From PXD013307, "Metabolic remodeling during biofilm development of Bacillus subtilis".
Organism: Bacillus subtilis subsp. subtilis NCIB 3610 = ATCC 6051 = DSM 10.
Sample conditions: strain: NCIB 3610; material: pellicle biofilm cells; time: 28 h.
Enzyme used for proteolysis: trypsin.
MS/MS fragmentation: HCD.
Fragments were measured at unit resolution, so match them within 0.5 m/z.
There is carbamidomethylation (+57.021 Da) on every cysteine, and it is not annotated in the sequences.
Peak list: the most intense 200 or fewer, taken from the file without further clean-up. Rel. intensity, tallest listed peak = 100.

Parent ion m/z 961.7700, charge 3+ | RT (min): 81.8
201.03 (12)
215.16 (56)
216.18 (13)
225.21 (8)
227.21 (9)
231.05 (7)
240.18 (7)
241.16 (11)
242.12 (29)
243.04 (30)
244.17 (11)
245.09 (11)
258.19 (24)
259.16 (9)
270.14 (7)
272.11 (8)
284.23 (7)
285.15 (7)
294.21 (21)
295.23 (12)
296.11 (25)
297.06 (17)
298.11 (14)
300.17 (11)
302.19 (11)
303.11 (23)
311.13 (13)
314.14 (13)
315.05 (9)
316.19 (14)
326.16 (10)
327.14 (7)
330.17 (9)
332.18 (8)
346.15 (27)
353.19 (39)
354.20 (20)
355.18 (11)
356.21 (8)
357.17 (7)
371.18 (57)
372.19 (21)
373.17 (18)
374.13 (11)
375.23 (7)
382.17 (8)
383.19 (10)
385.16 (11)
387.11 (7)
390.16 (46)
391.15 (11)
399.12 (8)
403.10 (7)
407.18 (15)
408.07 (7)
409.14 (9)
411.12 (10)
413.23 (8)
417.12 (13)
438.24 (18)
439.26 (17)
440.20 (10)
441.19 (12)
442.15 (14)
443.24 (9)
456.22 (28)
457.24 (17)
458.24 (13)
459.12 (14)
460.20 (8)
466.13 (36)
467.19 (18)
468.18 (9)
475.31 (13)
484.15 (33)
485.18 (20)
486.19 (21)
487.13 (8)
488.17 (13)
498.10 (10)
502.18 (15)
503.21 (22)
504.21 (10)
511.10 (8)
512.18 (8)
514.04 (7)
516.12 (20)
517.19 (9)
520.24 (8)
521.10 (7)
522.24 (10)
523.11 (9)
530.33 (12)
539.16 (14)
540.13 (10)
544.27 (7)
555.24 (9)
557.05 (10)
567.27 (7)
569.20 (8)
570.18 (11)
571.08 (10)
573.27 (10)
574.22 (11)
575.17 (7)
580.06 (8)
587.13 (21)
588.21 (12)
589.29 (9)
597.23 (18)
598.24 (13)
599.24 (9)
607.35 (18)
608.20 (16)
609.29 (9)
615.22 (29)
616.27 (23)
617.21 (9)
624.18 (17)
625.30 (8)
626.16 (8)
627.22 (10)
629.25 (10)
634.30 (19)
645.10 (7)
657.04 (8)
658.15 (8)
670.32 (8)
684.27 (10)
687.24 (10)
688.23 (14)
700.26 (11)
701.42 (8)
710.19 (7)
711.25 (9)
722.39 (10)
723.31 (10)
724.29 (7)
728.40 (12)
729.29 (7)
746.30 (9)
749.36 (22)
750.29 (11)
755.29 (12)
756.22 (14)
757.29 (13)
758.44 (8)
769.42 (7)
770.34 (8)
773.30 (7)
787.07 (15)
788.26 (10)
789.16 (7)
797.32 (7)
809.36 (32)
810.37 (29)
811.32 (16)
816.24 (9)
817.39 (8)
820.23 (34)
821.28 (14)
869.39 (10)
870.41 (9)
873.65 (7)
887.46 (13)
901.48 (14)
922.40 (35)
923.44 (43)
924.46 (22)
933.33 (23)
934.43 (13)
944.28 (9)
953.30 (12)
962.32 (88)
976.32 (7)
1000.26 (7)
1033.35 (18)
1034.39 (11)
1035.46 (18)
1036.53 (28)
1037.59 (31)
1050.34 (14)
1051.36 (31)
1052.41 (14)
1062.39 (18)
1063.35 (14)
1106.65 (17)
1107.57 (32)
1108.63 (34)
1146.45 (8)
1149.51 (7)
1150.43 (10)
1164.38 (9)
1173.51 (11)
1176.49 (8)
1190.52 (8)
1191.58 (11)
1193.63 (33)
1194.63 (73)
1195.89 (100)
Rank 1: TISDFDDQELTEDALQEIADMLSFH (prob. 99%)
Modified residues: none
Elemental formula: C124H187N29O48S
Precursor error: +2.7 ppm
Intensity explained: 15%
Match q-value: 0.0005
Source protein: Plipastatin synthase subunit D (ppsD, P94459)
Position in protein: 3579-3603
Protein's organism: Bacillus subtilis
Precursor neutral mass: 2882.288 Da
Order not shown by the fragments: T1-I2, F5-Q8, L10-D13, A14-L15, E17-I18, F24-H25
Assignments: b2 = 215.16 | b3-H2O = 284.23 | b3 = 302.19 | y2 = 303.11 | y3 = 390.16 | y3 M+1 = 391.15 | b4 = 417.12 | y4 = 503.21 | y4 M+1 = 504.21 | y5 = 634.30 | y6 = 749.36 | y6 M+1 = 750.29 | b13++ = 755.29 | y7 = 820.23 | y7 M+1 = 821.28 | b8 = 922.40 | b9-H2O = 1033.35 | b9 = 1051.36 | b9 M+1 = 1052.41 | y9 = 1062.39 | y9 M+1 = 1063.35 | b10-H2O = 1146.45 | y10 = 1190.52